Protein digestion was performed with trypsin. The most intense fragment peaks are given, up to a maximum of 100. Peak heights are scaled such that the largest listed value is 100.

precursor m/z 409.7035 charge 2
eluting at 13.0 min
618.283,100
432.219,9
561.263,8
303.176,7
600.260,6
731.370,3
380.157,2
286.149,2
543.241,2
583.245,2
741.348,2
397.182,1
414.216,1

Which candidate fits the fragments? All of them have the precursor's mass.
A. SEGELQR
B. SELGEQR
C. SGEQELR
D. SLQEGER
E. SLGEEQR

Final answer: E, SLGEEQR. Series b and y, matched ions: 2 for A, 3 for B, 1 for C, 2 for D and 5 for E.

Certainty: very strong
Fragment ions: y2-NH3 286.149, y2 303.176, y3 432.219, y4 561.263, y5 618.283, y6 731.370